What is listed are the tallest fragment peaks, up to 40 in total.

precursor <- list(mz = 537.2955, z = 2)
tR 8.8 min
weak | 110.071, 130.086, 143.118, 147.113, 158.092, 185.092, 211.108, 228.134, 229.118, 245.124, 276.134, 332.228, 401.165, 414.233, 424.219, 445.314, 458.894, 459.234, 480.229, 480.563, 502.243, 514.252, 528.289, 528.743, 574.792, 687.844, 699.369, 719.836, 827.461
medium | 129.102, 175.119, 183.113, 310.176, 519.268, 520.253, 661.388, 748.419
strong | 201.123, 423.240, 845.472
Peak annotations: y1 at 147.113; y3 at 332.228; y4 at 445.314; y6 at 661.388; y7 at 748.419; y8 at 845.472; y8²⁺ at 423.240; b2 at 229.118; y1-H2O at 129.102; y1-NH3 at 130.086; y8-H2O at 827.461; y8-H2O²⁺ at 414.233; b2-H2O at 211.108; a2 at 201.123; p-H2O²⁺ at 528.289; internal PS at 185.092; internal PSSE at 401.165; internal PSSEI at 514.252
Best hit: EVPSSEIGKK 99%
Modifications: none
Molecular formula: C46H80N12O17
Calculated mass: 1072.5764 Da
Intensity explained: 66%
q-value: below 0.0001
Measured neutral mass: 1072.576 Da
Stretches of unproven order: E1-V2, S5-E6, G8-K9

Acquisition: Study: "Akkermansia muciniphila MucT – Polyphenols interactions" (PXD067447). Species of origin: Akkermansia muciniphila ATCC BAA-835. The sample: strain: MucT (ATCC BAA-835); material: cells; medium: basal medium; treatment: vehicle control; time: 21 h. The digest was prepared with trypsin. These are HCD spectra acquired on Orbitrap Exploris 480.